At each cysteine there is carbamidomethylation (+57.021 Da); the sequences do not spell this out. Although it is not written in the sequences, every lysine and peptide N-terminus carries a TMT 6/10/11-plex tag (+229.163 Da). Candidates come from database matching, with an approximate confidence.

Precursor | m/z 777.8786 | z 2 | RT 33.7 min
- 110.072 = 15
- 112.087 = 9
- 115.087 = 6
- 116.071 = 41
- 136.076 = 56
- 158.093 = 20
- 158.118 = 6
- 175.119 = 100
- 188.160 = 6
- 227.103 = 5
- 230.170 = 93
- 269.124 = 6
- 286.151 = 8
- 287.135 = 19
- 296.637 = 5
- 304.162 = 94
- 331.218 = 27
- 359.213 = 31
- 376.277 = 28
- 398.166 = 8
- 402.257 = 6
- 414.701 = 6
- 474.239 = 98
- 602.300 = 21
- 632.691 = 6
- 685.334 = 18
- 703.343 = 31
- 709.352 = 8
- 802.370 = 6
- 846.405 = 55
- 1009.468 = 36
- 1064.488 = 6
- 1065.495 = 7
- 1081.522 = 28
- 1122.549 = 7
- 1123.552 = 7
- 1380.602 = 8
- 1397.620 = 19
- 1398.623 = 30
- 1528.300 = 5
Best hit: EDQTE[+14.0157]YLEER, 0.90
Elemental formula: C63[13C]4H104N15[15N]O26; Monoisotopic mass: 1553.7412 Da; Precursor error: +0.9 ppm; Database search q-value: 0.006; Precursor neutral mass: 1553.743 Da
Ion assignments: 112.087 is imm(R-NH3), 136.076 is imm(Y), 158.093 is y1-NH3, 175.119 is y1, 230.170 is tag ion, 286.151 is y2-H2O, 287.135 is y2-NH3, 304.162 is y2, 331.218 is a1, 359.213 is b1, 474.239 is b2, 602.300 is b3, 685.334 is b4-H2O, 703.343 is b4, 709.352 is y5, 846.405 is b5, 1009.468 is b6, 1064.488 is y8-NH3, 1065.495 is y8-NH3 13C, 1081.522 is y8, 1122.549 is b7, 1123.552 is b7 13C

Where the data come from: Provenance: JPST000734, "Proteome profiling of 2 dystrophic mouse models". The biological material was derived from Mus musculus. Conditions of this sample: strain: C57BL/6 background; material: tibialis anterior muscle; health: mixed: healthy and Duchenne muscular dystrophy models; multiplexed genotypes: wild type, mdx, mdx52 (3 mice each); fraction: IEF fraction 10. Protein digestion was performed with trypsin. The instrument in this experiment was Q Exactive; ions were fragmented by HCD.